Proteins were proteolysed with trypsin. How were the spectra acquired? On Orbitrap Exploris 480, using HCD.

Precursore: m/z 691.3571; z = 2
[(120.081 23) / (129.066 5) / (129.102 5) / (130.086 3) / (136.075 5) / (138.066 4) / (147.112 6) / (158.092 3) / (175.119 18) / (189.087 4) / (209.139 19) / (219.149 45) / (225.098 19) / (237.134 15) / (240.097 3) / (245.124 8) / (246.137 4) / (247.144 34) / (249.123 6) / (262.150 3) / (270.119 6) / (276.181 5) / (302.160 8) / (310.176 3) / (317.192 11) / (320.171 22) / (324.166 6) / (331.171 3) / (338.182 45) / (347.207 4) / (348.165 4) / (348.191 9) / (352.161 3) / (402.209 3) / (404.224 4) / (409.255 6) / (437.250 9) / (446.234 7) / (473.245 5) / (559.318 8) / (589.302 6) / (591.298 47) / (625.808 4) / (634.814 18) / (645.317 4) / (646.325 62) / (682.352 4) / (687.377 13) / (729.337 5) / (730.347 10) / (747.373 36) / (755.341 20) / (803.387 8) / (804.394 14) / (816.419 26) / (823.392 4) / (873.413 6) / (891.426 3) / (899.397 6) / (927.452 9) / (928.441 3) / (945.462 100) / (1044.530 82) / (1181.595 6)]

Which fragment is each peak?
| m/z | ion |
|---|---|
| 175.119 | y1 |
| 317.192 | y3 |
| 446.234 | y4 |
| 559.318 | y5 |
| 687.377 | y6 |
| 816.419 | y7 |
| 945.462 | y8 |
| 1044.530 | y9 |
| 1181.595 | y10 |
| 591.298 | y10^2 |
| 634.814 | y11^2 |
| 338.182 | b3 |
| 437.250 | b4 |
| 823.392 | b7 |
| 158.092 | y1-NH3 |
| 927.452 | y8-H2O |
| 928.441 | y8-NH3 |
| 625.808 | y11-H2O^2 |
| 320.171 | b3-H2O |
| 409.255 | a4 |
| 682.352 | p-H2O^2 |
| 209.139 | internal HV-CO |
| 225.098 | internal SH |
| 237.134 | internal HV |
| 324.166 | internal SHV |

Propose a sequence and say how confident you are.
LSHVEEQLEAAR
Estimated confidence: 0.99

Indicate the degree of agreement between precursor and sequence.
The computed m/z is 691.3571; the error is therefore -0.1 ppm.

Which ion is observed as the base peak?
Ion: y8. m/z: 945.462. Corresponds to the last 8 residues (EEQLEAAR), charge 1+.